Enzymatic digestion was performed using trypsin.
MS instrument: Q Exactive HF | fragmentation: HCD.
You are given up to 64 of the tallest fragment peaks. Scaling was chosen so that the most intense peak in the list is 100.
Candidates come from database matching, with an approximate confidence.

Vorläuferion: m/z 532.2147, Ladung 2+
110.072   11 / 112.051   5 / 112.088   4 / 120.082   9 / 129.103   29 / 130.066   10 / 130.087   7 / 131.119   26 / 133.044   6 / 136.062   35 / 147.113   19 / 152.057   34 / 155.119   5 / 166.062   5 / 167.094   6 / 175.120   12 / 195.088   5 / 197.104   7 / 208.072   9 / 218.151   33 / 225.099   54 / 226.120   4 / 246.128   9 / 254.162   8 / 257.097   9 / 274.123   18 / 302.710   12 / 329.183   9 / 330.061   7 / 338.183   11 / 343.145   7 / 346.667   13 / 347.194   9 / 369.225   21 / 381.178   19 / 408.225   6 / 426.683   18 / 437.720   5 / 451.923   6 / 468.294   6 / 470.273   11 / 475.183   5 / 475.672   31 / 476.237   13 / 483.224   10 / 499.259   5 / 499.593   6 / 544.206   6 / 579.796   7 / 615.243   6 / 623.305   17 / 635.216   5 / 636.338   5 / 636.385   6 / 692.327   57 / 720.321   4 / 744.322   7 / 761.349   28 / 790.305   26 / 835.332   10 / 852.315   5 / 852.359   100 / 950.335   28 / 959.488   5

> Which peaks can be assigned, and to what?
{"y1 +K": 147.11, "y2 +A": 218.15, "y3 +E": 347.19, "y4 +E": 476.24, "y5 +F": 623.31, "y6 +S(ph)": 790.31, "y7 +C(cam)": 950.34, "y7 2+": 475.67, "b2 +IC(cam)": 274.12, "y1-H2O": 129.10, "y1-NH3": 130.09, "y3-H2O": 329.18, "y6-H3PO4": 692.33, "y6-H3PO4 2+": 346.67, "y7-H3PO4": 852.36, "y7-H3PO4 2+": 426.68, "b3-H3PO4": 343.15, "a2": 246.13, "parent-H3PO4 2+": 483.22, "imm. F": 120.08, "imm. C(cam)": 133.04}

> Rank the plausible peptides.
IC(cam)S(ph)FEEAK [99%]

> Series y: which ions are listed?
y1, y2, y3, y4, y5, y6 and y7.

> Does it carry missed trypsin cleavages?
Missed cleavages: none.

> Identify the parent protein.
Serine/threonine-protein phosphatase 2B catalytic subunit beta isoform (PPP3CB, P16298), residues 476 to 483.